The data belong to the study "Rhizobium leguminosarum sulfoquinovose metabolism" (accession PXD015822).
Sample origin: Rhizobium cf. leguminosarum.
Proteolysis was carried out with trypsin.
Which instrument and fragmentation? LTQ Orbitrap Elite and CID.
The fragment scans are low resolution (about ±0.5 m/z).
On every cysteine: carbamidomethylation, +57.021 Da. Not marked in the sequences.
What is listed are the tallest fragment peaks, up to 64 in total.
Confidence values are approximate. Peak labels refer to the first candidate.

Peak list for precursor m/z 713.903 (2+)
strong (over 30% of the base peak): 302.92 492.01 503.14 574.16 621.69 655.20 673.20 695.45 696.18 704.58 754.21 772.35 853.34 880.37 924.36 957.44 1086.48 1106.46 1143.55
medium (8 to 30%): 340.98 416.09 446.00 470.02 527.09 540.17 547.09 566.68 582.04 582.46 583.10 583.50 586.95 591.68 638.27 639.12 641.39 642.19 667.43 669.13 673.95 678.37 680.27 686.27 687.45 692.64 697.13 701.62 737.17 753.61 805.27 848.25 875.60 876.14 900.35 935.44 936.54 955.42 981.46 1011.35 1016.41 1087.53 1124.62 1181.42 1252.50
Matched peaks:
  302.92 y3
  416.09 y4
  503.14 y5
  574.16 y6
  673.20 y7
  772.35 y8
  900.35 y9
  957.44 y10
  1143.55 y12
  621.69 y13 2+
  678.37 y14 2+
  470.02 b5
  527.09 b6
  655.20 b7
  754.21 b8
  853.34 b9
  924.36 b10
  1011.35 b11
  1124.62 b12
  1181.42 b13
  1252.50 b14
  737.17 b8-NH3
  1106.46 b12-H2O
  704.58 precursor-H2O 2+
Leading candidate: AIVDAGQVVASIGAR, probability 0.50 or AIVDAGQVVASLGAR, probability 0.50
I/L variants: identical fragment masses.
Observed mass: 1425.791 Da